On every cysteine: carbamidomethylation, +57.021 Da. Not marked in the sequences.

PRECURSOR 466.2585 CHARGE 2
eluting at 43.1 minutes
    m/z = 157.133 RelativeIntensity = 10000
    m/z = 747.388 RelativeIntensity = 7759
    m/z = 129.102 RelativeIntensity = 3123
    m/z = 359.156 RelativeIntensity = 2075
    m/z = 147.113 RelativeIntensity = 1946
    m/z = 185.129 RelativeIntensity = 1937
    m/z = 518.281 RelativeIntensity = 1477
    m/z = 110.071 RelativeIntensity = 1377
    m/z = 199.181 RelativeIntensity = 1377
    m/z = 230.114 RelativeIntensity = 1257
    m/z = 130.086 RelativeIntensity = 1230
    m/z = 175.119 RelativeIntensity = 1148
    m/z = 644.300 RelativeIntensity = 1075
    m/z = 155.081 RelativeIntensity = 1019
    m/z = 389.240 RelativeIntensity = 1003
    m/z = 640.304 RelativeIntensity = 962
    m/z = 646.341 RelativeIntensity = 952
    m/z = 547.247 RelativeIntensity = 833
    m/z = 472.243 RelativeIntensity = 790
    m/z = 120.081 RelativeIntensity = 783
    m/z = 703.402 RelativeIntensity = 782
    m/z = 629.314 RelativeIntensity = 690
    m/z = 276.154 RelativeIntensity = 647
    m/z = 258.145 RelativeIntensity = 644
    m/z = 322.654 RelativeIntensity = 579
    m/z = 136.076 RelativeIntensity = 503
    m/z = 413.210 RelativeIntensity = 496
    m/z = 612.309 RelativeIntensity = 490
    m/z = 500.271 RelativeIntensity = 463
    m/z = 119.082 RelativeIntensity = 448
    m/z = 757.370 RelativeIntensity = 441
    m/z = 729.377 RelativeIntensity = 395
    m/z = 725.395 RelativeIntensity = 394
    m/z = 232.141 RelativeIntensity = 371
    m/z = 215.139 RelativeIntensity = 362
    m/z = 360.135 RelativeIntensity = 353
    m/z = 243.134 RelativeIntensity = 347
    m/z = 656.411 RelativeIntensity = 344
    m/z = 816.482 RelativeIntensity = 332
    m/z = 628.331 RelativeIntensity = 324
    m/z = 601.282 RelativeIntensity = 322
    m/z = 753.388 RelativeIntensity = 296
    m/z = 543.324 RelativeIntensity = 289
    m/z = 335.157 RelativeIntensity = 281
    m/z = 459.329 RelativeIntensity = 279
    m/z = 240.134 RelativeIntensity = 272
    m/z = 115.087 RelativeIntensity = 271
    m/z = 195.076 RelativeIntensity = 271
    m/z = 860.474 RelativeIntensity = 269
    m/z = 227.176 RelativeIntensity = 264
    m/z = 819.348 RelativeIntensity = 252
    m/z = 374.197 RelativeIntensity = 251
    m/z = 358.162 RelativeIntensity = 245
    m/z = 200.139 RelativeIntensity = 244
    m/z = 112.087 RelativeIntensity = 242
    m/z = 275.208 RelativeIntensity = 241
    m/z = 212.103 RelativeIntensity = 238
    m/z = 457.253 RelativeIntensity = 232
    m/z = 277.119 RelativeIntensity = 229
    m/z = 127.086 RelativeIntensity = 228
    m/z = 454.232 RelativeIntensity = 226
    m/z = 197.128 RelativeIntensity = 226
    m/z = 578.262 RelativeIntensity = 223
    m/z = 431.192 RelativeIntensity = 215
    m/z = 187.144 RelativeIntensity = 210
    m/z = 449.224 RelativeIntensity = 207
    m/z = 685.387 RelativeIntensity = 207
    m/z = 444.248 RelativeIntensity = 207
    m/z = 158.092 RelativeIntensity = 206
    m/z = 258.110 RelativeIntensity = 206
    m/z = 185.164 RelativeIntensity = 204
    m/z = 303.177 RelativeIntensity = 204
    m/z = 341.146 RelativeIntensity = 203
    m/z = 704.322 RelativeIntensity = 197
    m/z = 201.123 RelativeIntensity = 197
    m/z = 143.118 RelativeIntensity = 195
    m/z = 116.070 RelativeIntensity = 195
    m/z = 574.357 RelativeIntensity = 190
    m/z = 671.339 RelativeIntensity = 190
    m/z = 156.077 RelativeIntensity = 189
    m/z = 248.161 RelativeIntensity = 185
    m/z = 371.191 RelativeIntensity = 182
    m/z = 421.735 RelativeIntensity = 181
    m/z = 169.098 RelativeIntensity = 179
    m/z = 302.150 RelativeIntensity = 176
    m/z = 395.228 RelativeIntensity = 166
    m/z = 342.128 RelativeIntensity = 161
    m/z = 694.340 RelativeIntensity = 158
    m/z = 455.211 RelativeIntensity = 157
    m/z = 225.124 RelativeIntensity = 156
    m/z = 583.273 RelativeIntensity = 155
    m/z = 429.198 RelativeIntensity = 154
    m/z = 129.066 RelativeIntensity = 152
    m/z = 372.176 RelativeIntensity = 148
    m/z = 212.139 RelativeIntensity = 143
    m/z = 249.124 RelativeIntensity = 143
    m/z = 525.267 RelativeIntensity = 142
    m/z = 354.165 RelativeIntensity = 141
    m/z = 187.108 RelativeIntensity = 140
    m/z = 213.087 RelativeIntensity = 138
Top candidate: AITQELEK (0.99)
Formula: C40H70N10O15
Mass error: +0.3 ppm
Residues the ladder does not order: none
Identified fragments: 129.102 -> y1-H2O+; 130.086 -> y1-NH3+; 147.113 -> y1+; 157.133 -> a2+; 185.129 -> b2+; 187.144 -> internal IT-CO; 197.128 -> internal IT-H2O; 212.103 -> internal TQ-H2O; 215.139 -> internal IT; 225.124 -> internal EL-H2O; 230.114 -> internal TQ; 243.134 -> internal EL; 258.110 -> internal QE; 258.145 -> y2-H2O+; 276.154 -> y2+; 341.146 -> internal TQE-H2O; 354.165 -> internal ELE-H2O; 359.156 -> internal TQE; 371.191 -> internal QEL; 372.176 -> internal ELE; 374.197 -> y6++; 389.240 -> y3+; 421.735 -> y7-H2O++; 457.253 -> parent-H2O++; 472.243 -> internal ITQE; 500.271 -> y4-H2O+; 518.281 -> y4+; 525.267 -> b5-H2O+; 628.331 -> y5-H2O+; 629.314 -> y5-NH3+; 646.341 -> y5+; 729.377 -> y6-H2O+; 747.388 -> y6+; 860.474 -> y7+

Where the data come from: Protein digestion was performed with trypsin. MS instrument: Orbitrap Exploris 480 | fragmentation: HCD.